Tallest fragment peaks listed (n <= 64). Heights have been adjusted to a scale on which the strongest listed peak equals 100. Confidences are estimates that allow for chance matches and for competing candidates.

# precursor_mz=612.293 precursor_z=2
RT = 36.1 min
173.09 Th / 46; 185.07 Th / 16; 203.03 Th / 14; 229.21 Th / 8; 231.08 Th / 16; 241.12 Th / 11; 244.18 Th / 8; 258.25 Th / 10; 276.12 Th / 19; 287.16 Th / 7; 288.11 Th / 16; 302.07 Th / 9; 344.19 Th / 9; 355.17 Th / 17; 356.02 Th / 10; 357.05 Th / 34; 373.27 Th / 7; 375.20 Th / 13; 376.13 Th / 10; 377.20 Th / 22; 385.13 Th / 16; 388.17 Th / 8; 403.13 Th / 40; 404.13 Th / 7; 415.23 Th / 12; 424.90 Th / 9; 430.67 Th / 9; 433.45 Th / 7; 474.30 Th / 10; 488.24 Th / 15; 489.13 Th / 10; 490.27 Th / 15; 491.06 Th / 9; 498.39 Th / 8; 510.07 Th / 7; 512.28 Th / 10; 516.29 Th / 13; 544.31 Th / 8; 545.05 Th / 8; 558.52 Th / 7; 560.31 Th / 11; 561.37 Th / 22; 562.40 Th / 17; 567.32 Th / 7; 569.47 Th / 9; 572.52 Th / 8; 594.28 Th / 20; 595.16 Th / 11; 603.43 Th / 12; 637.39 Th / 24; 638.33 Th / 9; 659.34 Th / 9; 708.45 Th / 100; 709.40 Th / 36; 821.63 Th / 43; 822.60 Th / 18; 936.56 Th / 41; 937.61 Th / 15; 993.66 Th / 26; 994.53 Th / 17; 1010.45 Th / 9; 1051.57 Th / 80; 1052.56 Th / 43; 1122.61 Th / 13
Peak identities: 276.12 (y2 +EK), 377.20 (y3 +T), 490.27 (y4 +L), 637.39 (y5 +F), 708.45 (y6 +A), 821.63 (y7 +I), 936.56 (y8 +D), 993.66 (y9 +G), 231.08 (b2 +N[+0.9840]D), 288.11 (b3 +G), 403.13 (b4 +D), 516.29 (b5 +I), 385.13 (b4-H2O), 498.39 (b5-H2O), 203.03 (a2), 375.20 (a4), 488.24 (a5 or y9-H2O++), 603.43 (precursor-H2O++), 404.13 (b4 13C), 638.33 (y5 13C), 709.40 (y6 13C), 822.60 (y7 13C), 937.61 (y8 13C), 994.53 (y9 13C)
Ranked matches:
  N[+0.9840]DGDIAFLTEK (fairly high, 95%)
Modifications: deamidation on N1
Calculated monoisotopic mass: 1222.5717 Da
Intensity explained: 49%
Bond coverage: 8 of 10
Observed mass: 1222.571 Da
Stretches of unproven order: N1-D2, E10-K11

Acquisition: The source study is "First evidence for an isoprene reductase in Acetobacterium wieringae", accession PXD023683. Digest: trypsin. Data were collected with HCD fragmentation on Orbitrap Fusion Lumos. Fragment tolerance: 0.5 m/z.